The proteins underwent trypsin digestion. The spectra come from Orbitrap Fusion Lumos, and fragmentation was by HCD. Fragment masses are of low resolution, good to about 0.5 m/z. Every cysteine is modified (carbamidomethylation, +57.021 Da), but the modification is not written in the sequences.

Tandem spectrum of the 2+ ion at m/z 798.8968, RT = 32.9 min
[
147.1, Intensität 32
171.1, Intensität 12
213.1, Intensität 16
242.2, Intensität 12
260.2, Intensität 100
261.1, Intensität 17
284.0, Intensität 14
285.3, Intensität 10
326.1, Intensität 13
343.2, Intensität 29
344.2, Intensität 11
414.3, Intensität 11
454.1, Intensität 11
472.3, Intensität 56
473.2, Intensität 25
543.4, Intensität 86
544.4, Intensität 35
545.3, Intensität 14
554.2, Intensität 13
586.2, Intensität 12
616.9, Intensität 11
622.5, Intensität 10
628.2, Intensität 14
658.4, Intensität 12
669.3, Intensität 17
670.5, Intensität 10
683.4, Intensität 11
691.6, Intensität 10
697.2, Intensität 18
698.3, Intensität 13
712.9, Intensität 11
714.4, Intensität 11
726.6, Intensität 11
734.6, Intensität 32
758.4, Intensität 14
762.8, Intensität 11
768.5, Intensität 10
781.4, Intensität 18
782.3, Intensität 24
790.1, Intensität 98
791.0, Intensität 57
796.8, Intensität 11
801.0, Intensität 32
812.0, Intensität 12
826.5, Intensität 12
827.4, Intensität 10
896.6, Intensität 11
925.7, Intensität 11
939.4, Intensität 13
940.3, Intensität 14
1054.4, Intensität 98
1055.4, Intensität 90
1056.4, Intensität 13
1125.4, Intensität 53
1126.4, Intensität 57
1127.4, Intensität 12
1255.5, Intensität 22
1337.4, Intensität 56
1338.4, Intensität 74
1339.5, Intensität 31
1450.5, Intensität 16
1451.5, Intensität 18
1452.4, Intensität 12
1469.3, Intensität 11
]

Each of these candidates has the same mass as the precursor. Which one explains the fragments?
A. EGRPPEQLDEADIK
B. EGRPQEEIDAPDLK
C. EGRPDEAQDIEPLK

B
Matched b and y ions: 9 for A, 16 for B and 9 for C.

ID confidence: 99%
Peak identities:
* 147.1 = y1
* 242.2 = y2-H2O
* 260.2 = y2
* 326.1 = b3-NH3
* 343.2 = b3
* 472.3 = y4
* 543.4 = y5
* 544.4 = y5+i
* 658.4 = y6
* 669.3 = a6 or b12²⁺
* 697.2 = b6
* 734.6 = y13²⁺
* 790.1 = parent-H2O²⁺
* 826.5 = b7
* 939.4 = b8
* 1054.4 = b9
* 1125.4 = b10
* 1337.4 = b12
* 1450.5 = b13